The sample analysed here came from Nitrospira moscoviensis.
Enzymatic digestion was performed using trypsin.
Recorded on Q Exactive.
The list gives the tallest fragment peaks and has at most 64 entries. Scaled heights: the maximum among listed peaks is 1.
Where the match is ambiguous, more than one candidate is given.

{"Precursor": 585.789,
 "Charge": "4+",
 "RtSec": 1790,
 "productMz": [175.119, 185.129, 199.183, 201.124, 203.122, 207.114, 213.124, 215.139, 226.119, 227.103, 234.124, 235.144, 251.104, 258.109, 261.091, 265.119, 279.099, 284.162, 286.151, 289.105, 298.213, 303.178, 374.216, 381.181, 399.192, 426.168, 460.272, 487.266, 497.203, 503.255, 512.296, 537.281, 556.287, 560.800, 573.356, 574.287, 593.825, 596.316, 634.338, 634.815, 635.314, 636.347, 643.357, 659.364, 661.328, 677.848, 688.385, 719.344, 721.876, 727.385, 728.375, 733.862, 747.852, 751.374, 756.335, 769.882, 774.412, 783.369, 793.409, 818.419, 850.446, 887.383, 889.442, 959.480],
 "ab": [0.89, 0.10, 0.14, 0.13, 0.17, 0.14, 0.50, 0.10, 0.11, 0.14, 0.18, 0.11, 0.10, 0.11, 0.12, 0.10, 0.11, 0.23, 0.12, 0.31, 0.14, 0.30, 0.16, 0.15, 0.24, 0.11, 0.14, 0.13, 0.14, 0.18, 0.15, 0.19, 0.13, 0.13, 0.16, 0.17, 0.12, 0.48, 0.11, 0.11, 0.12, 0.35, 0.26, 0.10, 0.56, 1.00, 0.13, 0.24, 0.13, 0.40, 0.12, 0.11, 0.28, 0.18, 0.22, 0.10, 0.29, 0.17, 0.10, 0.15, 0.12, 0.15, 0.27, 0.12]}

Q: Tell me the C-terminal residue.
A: Arginine, R.

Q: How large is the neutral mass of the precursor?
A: 2339.127 Da, calculated as (m/z − 1.00728) × 4.

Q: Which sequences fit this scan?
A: {"MKDYFAMVYANRVDVYAQR": "almost certain, 99%"}

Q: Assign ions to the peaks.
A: 175.119 = y1+; 286.151 = y2-NH3+; 303.178 = y2+; 374.216 = y3+; 426.168 = int(DYF); 497.203 = int(DYFA); 537.281 = y4+; 560.800 = y9++; 596.316 = y10++; 636.347 = y5+; 677.848 = y11++; 727.385 = y12++; 751.374 = y6+; 756.335 = b6+; 850.446 = y7+; 887.383 = b7+

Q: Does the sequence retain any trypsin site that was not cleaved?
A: The enzyme failed to cut after K2 and R12, giving a count of 2.

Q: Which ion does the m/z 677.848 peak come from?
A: m/z 677.848 is labelled y11++, which refers to the last 11 residues (YANRVDVYAQR), charge 2+.

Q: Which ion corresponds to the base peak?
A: The signal at m/z 677.848 is annotated y11++: the last 11 residues (YANRVDVYAQR), charge 2+.